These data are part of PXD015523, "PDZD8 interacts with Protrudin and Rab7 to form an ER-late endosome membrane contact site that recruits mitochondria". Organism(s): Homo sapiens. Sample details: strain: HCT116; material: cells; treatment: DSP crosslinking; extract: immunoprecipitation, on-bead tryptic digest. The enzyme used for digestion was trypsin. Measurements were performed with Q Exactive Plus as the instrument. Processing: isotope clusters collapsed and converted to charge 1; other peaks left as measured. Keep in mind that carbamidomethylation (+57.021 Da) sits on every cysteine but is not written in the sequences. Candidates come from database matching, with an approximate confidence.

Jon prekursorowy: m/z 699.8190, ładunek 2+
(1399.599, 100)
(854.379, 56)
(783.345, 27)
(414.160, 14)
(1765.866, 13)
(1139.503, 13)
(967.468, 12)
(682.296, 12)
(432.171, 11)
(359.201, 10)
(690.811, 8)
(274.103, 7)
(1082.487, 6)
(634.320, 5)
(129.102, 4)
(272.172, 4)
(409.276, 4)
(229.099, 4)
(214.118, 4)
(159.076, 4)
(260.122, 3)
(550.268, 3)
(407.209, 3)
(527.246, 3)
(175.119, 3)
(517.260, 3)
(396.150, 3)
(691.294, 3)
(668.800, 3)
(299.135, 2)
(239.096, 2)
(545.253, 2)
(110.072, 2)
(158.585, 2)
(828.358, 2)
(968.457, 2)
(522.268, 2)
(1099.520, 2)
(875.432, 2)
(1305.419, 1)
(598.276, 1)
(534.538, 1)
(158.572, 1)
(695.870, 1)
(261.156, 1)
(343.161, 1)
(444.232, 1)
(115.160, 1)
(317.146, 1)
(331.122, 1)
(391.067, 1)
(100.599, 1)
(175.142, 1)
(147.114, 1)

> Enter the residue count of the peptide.
Residues: 13.

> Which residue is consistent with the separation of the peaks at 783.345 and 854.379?
Measured gap 71.034 versus residue mass 71.037: a match to alanine (A).

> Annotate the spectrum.
175.12 y1 | 272.17 y2 | 359.20 y3 | 522.27 y4 | 682.30 y5 | 783.35 y6 | 854.38 y7 | 967.47 y8 | 1082.49 y9 | 1139.50 y10 | 159.08 b2 | 260.12 b3 | 317.15 b4 | 432.17 b5 | 545.25 b6 | 299.14 b4-H2O | 414.16 b5-H2O | 527.25 b6-H2O | 598.28 b7-H2O | 517.26 a6 | 690.81 precursor-H2O(2+) | 691.29 precursor-NH3(2+) | 274.10 int(TGD) | 331.12 int(GTGD)

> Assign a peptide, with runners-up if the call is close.
1. TGTGDIATCYSPR - firm

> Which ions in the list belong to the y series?
y1, y2, y3, y4, y5, y6, y7, y8, y9 and y10.

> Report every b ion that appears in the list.
b2, b3, b4, b5 and b6.

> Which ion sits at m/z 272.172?
m/z 272.172 corresponds to y2, i.e. the last 2 residues (PR), charge 1+.